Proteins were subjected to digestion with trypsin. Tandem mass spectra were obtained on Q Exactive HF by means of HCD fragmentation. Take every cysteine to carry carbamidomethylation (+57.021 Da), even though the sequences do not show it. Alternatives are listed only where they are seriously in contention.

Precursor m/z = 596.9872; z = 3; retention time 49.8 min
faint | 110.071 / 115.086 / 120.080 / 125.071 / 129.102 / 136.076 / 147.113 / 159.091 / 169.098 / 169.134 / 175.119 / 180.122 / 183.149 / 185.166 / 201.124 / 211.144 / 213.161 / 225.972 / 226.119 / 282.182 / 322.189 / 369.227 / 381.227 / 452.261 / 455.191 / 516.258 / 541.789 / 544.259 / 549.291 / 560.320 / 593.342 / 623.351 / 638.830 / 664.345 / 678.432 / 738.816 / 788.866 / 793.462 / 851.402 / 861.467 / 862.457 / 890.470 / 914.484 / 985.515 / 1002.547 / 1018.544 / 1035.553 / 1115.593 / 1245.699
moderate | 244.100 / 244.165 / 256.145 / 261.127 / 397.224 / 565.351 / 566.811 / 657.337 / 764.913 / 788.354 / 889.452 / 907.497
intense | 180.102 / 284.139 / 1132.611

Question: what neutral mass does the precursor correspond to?
Neutral mass = 3 × (m/z − 1.00728) = 1787.940 Da.

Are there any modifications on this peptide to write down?
Yes, the following: oxidation on M2.

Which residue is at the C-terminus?
That is lysine (K).

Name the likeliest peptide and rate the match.
LM[+15.9949]PWIPQNDLLAHPK (high, 99%)

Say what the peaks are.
[(147.11, "y1"), (244.17, "y2"), (381.23, "y3"), (452.26, "y4"), (565.35, "y5"), (678.43, "y6"), (793.46, "y7"), (907.50, "y8"), (1035.55, "y9"), (1132.61, "y10"), (566.81, "y10++"), (1245.70, "y11"), (623.35, "y11++"), (764.91, "y13++"), (261.13, "b2"), (544.26, "b4"), (657.34, "b5"), (129.10, "y1-H2O"), (890.47, "y8-NH3"), (1018.54, "y9-NH3"), (1115.59, "y10-NH3"), (593.34, "b5-CH4SO"), (322.19, "internal LAH"), (397.22, "internal PWI"), (455.19, "internal PQND"), (110.07, "H immonium"), (159.09, "W immonium")]

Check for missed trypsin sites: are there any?
Missed sites: 0.

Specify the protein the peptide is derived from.
UDP-glucuronosyltransferase (SMAX5B_006736, A0A2U9CAT2), residues 350 to 364; it is shared, with other genes numbering 1.

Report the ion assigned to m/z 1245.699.
The ion y11 gives the peak at m/z 1245.699; it corresponds to the last 11 residues (IPQNDLLAHPK), charge 1+.